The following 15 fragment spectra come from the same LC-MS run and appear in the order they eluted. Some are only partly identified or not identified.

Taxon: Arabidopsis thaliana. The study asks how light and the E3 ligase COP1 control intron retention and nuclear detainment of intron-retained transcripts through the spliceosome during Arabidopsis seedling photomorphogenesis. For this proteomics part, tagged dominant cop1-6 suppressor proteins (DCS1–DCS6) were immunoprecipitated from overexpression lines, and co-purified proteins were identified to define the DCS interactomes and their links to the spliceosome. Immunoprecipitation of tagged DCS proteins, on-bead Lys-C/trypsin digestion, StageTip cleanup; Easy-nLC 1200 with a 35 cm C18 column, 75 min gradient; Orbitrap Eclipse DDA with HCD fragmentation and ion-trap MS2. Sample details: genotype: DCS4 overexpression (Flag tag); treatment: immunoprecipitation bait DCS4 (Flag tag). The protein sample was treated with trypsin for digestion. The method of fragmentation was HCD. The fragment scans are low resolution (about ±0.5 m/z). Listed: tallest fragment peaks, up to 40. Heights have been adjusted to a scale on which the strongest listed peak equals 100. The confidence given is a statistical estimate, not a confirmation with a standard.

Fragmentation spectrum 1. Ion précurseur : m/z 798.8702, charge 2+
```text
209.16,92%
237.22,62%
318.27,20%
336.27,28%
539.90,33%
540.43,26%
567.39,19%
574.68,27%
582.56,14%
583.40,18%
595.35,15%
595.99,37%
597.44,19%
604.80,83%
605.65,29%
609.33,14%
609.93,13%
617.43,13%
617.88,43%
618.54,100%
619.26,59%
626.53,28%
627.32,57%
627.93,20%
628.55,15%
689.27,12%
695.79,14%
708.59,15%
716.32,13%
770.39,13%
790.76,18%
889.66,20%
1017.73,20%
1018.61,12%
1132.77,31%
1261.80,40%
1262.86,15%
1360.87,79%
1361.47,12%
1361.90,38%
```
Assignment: HVVEDQSSSGNQGPR - 0.90
Assigned peaks: 237.22 [b2] | 628.55 [y6] | 708.59 [b6] | 889.66 [y9] | 1017.73 [y10] | 1018.61 [y10 M+1] | 1132.77 [y11] | 1261.80 [y12] | 1262.86 [y12 M+1] | 1360.87 [y13]

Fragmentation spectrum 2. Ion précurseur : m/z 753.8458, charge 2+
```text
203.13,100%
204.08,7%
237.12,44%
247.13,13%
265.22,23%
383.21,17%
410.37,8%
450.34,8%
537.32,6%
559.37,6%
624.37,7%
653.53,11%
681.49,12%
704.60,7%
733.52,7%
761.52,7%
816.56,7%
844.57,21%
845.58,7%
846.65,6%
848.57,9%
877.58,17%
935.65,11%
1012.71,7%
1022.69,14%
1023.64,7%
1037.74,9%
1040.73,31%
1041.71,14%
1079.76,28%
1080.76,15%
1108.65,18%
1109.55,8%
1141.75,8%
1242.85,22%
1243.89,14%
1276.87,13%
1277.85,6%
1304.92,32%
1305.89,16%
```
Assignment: YTYGSSSGPHAPVPS - 0.99
Assigned peaks: 203.13 [y2] | 237.12 [a2] | 247.13 [b2-H2O] | 265.22 [b2] | 410.37 [b3-H2O] | 704.60 [y7] | 761.52 [y8] | 848.57 [y9] | 935.65 [y10] | 1022.69 [y11] | 1023.64 [y11 M+1] | 1037.74 [b10] | 1079.76 [y12] | 1080.76 [y12 M+1] | 1108.65 [b11] | 1109.55 [b11 M+1] | 1242.85 [y13] | 1243.89 [y13 M+1] | 1276.87 [a13] | 1304.92 [b13] | 1305.89 [b13 M+1]

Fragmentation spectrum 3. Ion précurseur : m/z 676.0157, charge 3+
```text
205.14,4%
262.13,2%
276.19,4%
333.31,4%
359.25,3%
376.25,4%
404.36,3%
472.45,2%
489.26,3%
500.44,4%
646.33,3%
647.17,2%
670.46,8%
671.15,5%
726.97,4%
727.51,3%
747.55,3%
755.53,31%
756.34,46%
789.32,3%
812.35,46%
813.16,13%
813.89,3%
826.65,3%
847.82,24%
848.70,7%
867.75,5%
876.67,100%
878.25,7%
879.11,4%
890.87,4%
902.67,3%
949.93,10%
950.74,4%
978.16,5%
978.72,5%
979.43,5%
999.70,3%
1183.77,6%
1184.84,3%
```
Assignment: AGFGALGIRPSPPGREESVE - 0.99
Assigned peaks: 276.19 [b3] | 333.31 [b4] | 404.36 [b5] | 726.97 [y13^2] | 755.53 [y14^2] | 812.35 [y15^2] | 826.65 [b9-NH3] | 847.82 [y16^2] | 890.87 [b18^2] | 902.67 [y8] | 949.93 [y18^2] | 978.16 [y19^2] | 999.70 [y9] | 1183.77 [y11] | 1184.84 [y11 M+1]

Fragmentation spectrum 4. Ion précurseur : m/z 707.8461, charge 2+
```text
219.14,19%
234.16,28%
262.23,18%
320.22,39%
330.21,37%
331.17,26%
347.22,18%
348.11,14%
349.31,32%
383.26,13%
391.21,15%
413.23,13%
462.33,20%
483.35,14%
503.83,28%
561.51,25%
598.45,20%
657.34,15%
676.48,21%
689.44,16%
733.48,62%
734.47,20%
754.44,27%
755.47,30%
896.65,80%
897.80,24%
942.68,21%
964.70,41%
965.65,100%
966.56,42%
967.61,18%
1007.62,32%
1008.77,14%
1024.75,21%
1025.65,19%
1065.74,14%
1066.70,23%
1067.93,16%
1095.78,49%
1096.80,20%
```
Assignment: TAFAQYGDVIDSK - 0.99
Assigned peaks: 234.16 [y2] | 320.22 [b3] | 349.31 [y3] | 391.21 [b4] | 462.33 [y4] | 561.51 [y5] | 676.48 [y6] | 733.48 [y7] | 734.47 [y7 M+1] | 896.65 [y8] | 897.80 [y8 M+1] | 1024.75 [y9] | 1066.70 [b10] | 1095.78 [y10] | 1096.80 [y10 M+1]

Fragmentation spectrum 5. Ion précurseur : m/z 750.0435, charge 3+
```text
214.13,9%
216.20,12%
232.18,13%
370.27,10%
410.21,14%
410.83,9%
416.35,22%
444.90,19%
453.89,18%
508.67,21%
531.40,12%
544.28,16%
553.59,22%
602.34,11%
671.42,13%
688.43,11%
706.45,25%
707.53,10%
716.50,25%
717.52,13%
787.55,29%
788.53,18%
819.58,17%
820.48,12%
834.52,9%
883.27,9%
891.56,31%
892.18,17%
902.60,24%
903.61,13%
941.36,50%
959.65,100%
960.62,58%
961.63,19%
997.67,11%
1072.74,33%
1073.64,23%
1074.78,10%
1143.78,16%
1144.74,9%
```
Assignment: QLAETYLSQAALGDANADAIGR - 0.99
Assigned peaks: 232.18 [y2] | 416.35 [y4] | 453.89 [b8^2] | 531.40 [y5] | 553.59 [b10^2] | 602.34 [y6] | 688.43 [b6-H2O] | 706.45 [b6] | 707.53 [b6 M+1] | 716.50 [y7] | 717.52 [y7 M+1] | 787.55 [y8] | 788.53 [y8 M+1] | 819.58 [b7] | 902.60 [y9] | 903.61 [y9 M+1] | 959.65 [y10] | 960.62 [y10 M+1] | 1072.74 [y11] | 1073.64 [y11 M+1] | 1143.78 [y12] | 1144.74 [y12 M+1]

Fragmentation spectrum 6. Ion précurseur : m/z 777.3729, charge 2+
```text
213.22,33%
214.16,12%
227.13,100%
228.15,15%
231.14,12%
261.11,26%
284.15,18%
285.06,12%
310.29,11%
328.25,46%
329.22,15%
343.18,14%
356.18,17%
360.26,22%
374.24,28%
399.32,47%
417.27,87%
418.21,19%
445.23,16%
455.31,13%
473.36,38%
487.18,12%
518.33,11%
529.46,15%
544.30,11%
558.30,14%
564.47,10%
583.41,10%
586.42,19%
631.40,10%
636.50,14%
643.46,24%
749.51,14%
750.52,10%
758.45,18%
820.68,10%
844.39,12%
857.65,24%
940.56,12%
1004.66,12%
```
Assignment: IVMELYADTTPETA - 0.99
Assigned peaks: 213.22 [b2] | 417.27 [y4] | 418.21 [y4 M+1] | 445.23 [a4] | 455.31 [b4-H2O] | 473.36 [b4] | 518.33 [y5] | 586.42 [b5] | 749.51 [b6]

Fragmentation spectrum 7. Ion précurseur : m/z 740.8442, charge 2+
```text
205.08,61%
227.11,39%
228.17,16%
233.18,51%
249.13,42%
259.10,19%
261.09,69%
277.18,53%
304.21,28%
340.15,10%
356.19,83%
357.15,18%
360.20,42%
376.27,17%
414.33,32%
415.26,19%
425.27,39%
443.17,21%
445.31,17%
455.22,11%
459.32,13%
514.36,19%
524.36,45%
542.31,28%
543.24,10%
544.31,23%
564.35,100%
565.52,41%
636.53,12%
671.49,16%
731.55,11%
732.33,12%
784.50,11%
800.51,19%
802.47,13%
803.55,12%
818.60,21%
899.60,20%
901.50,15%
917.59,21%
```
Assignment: EFVPEESVPYVGE - 0.99
Assigned peaks: 205.08 [y2] | 249.13 [a2] | 259.10 [b2-H2O] | 277.18 [b2] | 304.21 [y3] | 376.27 [b3] | 445.31 [a4] | 455.22 [b4-H2O] | 564.35 [y5] | 565.52 [y5 M+1] | 917.59 [b8]

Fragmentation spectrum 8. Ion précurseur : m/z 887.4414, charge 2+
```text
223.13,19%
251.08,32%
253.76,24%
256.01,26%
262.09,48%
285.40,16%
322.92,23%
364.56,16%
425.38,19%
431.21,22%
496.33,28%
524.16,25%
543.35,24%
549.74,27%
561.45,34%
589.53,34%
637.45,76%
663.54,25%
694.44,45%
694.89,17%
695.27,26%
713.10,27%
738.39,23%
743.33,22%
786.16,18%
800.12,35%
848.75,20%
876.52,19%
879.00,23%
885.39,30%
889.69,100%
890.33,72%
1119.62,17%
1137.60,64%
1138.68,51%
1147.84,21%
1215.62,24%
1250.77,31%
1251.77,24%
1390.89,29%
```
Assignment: VSSLHITFPSGAEWDK - 0.90
Assigned peaks: 256.01 [b3-H2O] | 262.09 [y2] | 431.21 [y3-NH3] | 496.33 [a5] | 524.16 [b5] | 637.45 [b6] | 694.44 [y12^2] | 738.39 [b7] | 885.39 [b8] | 889.69 [y8] | 1119.62 [y10-H2O] | 1137.60 [y10] | 1138.68 [y10 M+1] | 1250.77 [y11] | 1251.77 [y11 M+1]

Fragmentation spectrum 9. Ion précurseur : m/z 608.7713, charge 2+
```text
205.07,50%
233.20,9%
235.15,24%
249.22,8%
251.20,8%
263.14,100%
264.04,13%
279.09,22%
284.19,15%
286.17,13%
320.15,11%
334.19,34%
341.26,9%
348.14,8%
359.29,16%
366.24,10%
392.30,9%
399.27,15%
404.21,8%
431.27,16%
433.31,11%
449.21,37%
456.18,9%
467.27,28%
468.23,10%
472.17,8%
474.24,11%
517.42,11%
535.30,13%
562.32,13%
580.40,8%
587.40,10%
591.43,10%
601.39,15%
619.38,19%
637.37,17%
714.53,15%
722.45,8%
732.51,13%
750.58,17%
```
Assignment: YDSTLGIFDAD - 0.99
Assigned peaks: 205.07 [y2] | 251.20 [a2] | 279.09 [b2] | 320.15 [y3] | 348.14 [b3-H2O] | 366.24 [b3] | 449.21 [b4-H2O] | 467.27 [y4 or b4] | 562.32 [b5-H2O or y5-H2O] | 580.40 [y5 or b5] | 619.38 [b6-H2O or y6-H2O] | 637.37 [y6 or b6] | 732.51 [b7-H2O or y7-H2O] | 750.58 [y7 or b7]

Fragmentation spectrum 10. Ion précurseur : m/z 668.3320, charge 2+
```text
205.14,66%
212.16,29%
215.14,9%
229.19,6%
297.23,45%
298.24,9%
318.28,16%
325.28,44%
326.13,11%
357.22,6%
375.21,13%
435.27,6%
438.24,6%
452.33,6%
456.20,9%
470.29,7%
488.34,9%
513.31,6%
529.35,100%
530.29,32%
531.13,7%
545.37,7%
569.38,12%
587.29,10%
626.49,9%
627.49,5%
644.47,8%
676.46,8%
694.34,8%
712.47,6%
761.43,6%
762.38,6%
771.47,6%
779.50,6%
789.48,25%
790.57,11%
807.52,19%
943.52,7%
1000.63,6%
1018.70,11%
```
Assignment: LTGTDVGYPGGLW - 0.99
Assigned peaks: 205.14 [y1] | 215.14 [b2] | 318.28 [y2] | 357.22 [y3-H2O] | 375.21 [y3] | 470.29 [b5-H2O] | 488.34 [b5] | 529.35 [y5] | 530.29 [y5 M+1] | 569.38 [b6-H2O] | 587.29 [b6] | 626.49 [b7-H2O] | 644.47 [b7] | 779.50 [a8] | 789.48 [b8-H2O] | 790.57 [b8-H2O M+1] | 807.52 [b8] | 943.52 [b10-H2O] | 1000.63 [b11-H2O] | 1018.70 [b11]

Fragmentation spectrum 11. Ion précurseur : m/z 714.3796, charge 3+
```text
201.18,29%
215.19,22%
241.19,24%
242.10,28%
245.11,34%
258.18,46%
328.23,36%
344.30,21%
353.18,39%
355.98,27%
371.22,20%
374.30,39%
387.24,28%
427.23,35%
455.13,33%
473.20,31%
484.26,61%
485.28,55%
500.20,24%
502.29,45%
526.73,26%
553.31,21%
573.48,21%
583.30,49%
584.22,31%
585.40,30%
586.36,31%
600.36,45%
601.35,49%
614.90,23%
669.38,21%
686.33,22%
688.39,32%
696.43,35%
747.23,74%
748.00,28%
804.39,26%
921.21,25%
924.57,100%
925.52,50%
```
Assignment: EATSFLLDVLKPNLPEHAF - 0.85
Assigned peaks: 201.18 [b2] | 371.22 [b4-H2O] | 374.30 [y3] | 526.73 [y9^2] | 583.30 [y10^2] | 600.36 [y5] | 747.23 [y13^2] | 924.57 [y8] | 925.52 [y8 M+1]

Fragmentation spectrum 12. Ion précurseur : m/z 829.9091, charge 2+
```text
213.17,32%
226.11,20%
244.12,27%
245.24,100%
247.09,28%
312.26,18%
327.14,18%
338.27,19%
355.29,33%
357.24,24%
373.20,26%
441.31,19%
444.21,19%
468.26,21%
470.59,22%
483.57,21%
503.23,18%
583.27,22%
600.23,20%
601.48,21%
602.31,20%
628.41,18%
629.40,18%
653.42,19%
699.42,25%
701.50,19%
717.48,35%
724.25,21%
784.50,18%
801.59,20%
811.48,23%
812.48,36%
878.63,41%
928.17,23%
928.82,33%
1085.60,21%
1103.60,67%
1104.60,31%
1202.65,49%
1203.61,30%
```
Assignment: ENEIDSAGDGDVLVIL - 0.90
Assigned peaks: 226.11 [b2-H2O] | 244.12 [b2] | 245.24 [y2] | 355.29 [b3-H2O] | 373.20 [b3] | 468.26 [b4-H2O] | 583.27 [b5-H2O] | 601.48 [b5] | 653.42 [y6-H2O] | 1085.60 [b11-H2O] | 1103.60 [b11] | 1104.60 [b11 M+1] | 1202.65 [b12] | 1203.61 [b12 M+1]

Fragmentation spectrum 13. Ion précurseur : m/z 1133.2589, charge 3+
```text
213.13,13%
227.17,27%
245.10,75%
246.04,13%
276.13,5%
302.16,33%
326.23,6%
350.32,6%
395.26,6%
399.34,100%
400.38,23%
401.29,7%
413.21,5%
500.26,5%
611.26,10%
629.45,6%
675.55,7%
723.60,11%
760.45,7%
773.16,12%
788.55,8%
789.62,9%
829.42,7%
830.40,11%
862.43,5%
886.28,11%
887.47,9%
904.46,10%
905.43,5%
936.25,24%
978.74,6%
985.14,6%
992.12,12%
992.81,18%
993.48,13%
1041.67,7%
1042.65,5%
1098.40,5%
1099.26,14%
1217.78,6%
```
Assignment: LLVPDHIPRPPYVESGVLPDISSEFQIPGPE - 0.90
Assigned peaks: 227.17 [b2] | 245.10 [y2] | 302.16 [y3] | 326.23 [b3] | 399.34 [y4] | 400.38 [y4 M+1] | 675.55 [b6] | 760.45 [a7] | 788.55 [b7] | 886.28 [b16^2] | 992.12 [b18^2] | 1041.67 [b9] | 1042.65 [b9 M+1] | 1098.40 [b20^2] | 1217.78 [b11-H2O]

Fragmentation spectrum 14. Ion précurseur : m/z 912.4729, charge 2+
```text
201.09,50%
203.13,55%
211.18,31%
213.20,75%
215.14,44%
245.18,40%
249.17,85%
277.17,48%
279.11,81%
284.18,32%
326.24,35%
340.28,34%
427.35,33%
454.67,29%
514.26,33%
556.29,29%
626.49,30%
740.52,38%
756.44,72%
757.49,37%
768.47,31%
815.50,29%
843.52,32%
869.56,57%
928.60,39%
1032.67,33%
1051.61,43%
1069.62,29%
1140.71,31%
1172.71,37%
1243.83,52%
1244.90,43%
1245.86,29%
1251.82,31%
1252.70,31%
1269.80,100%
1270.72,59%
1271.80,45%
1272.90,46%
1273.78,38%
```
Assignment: LVLTSPQNSEAEIYLF - 0.99
Assigned peaks: 213.20 [b2] | 279.11 [y2] | 326.24 [b3] | 427.35 [b4] | 514.26 [b5] | 1069.62 [b10] | 1140.71 [b11] | 1269.80 [b12] | 1270.72 [b12 M+1]

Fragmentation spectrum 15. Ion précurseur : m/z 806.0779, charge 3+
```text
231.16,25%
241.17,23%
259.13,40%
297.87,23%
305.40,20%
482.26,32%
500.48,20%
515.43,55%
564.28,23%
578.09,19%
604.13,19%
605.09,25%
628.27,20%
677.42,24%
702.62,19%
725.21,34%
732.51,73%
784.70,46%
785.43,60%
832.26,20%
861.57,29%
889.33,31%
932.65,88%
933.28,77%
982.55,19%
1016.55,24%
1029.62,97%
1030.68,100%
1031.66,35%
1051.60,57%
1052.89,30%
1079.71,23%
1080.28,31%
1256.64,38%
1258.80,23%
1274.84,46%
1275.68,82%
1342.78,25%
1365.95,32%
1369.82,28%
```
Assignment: EEFFSLVTVAEIPAEGLSGLGTK, carrying a sodium ion in place of a proton (+21.982 Da) at an undetermined site - 0.40
Assigned peaks: 231.16 [a2] | 241.17 [b2-H2O] | 259.13 [b2] | 305.40 [y3] | 515.43 [y11^2] | 732.51 [y8] | 861.57 [y9] | 889.33 [y18^2] | 932.65 [y10 or y19^2] | 1029.62 [y11] | 1079.71 [y21^2] | 1256.64 [b11-H2O] | 1369.82 [b12-H2O]